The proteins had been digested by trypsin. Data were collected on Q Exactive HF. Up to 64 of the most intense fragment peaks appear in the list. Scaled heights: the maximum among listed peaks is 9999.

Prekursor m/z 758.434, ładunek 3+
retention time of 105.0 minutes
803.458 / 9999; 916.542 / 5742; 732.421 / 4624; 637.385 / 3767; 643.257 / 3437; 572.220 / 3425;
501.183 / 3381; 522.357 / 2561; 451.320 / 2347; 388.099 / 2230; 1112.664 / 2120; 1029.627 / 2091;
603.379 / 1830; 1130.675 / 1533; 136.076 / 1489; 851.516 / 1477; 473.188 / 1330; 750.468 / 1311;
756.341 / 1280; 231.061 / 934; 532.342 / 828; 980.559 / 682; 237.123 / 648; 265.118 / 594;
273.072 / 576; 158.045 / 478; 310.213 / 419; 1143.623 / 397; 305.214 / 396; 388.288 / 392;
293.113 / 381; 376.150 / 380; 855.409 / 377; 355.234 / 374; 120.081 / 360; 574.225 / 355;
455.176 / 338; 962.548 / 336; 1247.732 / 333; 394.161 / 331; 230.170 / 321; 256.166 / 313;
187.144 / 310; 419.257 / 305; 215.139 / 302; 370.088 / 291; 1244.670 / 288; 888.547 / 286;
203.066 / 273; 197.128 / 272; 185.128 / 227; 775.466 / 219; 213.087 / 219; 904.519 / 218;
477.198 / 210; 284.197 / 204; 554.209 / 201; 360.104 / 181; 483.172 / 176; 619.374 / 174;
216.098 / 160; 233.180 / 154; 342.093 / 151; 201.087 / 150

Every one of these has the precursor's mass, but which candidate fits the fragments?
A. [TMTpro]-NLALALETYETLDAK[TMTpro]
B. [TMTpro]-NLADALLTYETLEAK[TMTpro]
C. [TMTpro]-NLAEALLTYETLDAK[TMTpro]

Choose C, [TMTpro]-NLAEALLTYETLDAK[TMTpro].

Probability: 0.99
Peak identities:
  136.076 immonium Y
  185.128 int LA
  187.144 int LT-CO
  197.128 int LT-H2O
  201.087 int AE
  215.139 int LT
  237.123 int TY-CO
  265.118 int TY
  293.113 int YE
  305.214 tag ion
  376.150 int TYE-H2O
  394.161 int TYE
  419.257 b1
  451.320 y1
  522.357 y2
  532.342 b2
  603.379 b3
  619.374 y3-H2O
  637.385 y3
  732.421 b4
  750.468 y4
  775.466 a5
  803.458 b5
  851.516 y5
  888.547 a6
  916.542 b6
  962.548 y6-H2O
  980.559 y6
  1029.627 b7
  1112.664 b8-H2O
  1130.675 b8
  1143.623 y7
  1244.670 y8